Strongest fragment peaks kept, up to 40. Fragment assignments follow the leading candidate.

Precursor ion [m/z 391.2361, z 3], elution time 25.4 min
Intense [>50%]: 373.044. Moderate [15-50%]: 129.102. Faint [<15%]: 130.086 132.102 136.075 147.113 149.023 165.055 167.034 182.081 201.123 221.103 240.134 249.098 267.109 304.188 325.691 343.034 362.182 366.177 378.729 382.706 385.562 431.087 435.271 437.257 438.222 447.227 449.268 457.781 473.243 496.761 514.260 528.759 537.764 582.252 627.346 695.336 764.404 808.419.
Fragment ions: 129.102 = y1-H2O, 130.086 = y1-NH3, 147.113 = y1, 385.562 = p-NH3^3+, 449.268 = b7^2+
Hits:
1. [Gln->pyro-Glu]-QQKRLFLQK (prob. 0.70)
2. KQKRNEQLK (prob. 0.10)
3. another sequence or form (prob. 0.20)
Different peptides fit this precursor.
Neutral mass: 1170.686 Da

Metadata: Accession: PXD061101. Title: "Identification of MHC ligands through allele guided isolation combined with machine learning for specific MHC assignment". The sample was prepared from Homo sapiens. Conditions of this sample: strain: LP-1; material: cell line MHC class I immunopeptides; extract: 50% acetonitrile C18 elution. Which protease was used? None; the peptides were measured undigested. The fragmentation method was HCD, and the measurements were made on Q Exactive.